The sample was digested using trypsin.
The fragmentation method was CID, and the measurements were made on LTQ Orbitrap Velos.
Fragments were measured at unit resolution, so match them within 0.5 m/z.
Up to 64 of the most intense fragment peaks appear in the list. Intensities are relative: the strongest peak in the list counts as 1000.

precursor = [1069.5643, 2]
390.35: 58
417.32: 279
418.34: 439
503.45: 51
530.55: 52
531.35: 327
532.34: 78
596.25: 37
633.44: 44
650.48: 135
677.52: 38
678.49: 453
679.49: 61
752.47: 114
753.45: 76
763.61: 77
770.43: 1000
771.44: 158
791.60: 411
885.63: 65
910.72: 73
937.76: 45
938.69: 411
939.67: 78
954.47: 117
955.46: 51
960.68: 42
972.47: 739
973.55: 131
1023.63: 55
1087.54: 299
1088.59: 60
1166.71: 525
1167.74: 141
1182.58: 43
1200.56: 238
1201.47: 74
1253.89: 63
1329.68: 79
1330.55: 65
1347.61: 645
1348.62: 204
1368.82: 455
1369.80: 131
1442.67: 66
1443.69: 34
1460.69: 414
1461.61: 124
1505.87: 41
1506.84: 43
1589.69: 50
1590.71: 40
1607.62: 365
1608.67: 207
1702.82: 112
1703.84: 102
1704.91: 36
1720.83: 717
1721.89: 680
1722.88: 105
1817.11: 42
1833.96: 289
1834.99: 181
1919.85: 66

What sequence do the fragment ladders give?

Precursor record: m/z 1069.5643 | charge 2+ | neutral mass 2137.114 Da.

y series, read from the C-terminus, beginning at water plus a proton (19.018):
y 417.32: +398.30 = a stretch that the mass alone does not identify
y 633.44: +216.12 = tentatively D + T, or E + S, order unknown
y 770.43: +136.99 = H
y 972.47: +202.04 = tentatively A + M, or D + S, or T + T, order unknown
y 1087.54: +115.07 = D
y 1200.56: +113.02 = L/I
y 1347.61: +147.05 = F
y 1460.69: +113.08 = L/I
y 1607.62: +146.93 = F
y 1720.83: +113.21 = L/I
Remaining mass between the last y ion and MH+: 417.29 = L/I with the terminal +304.21

b ions, from the N-terminus, starting at a proton (1.007):
b1 418.34: +417.33 = L/I with the terminal +304.21
b2 531.35: +113.01 = L/I
b3 678.49: +147.14 = F
b4 791.60: +113.11 = L/I
b5 938.69: +147.09 = F
b7 1166.71: +228.02 = tentatively D + L/I, or E + V, or M + P, or N + N, order unknown
b8 1253.89: +87.18 = S
b9 1368.82: +114.93 = D
b10 1505.87: +137.05 = H

Partial sequence: [iTRAQ8plex]-LLFLFLDSDH(216.12 Da)(398.30 Da). Each L may be isoleucine.

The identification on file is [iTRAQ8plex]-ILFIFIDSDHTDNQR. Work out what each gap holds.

216.12 = TD (calculated 216.075)
398.30 = NQR (calculated 398.203)
Peptide mass: 2137.111 Da (calculated).

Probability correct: 99%
Peak annotations:
390.35	a1+
417.32	y3+
418.34	b1+
503.45	a2+
531.35	b2+
633.44	y5+
650.48	a3+
678.49	b3+
679.49	b3+ isotope
752.47	y6-H2O+
763.61	a4+
770.43	y6+
771.44	y6+ isotope
791.60	b4+
910.72	a5+
938.69	b5+
939.67	b5+ isotope
954.47	y8-H2O+
972.47	y8+
973.55	y8+ isotope
1023.63	a6+
1087.54	y9+
1088.59	y9+ isotope
1166.71	b7+
1167.74	b7+ isotope
1182.58	y10-H2O+
1200.56	y10+
1201.47	y10+ isotope
1253.89	b8+
1329.68	y11-H2O+
1347.61	y11+
1348.62	y11+ isotope
1368.82	b9+
1369.80	b9+ isotope
1442.67	y12-H2O+
1460.69	y12+
1461.61	y12+ isotope
1505.87	b10+
1506.84	b10+ isotope
1589.69	y13-H2O+
1607.62	y13+
1608.67	y13+ isotope
1702.82	y14-H2O+
1720.83	y14+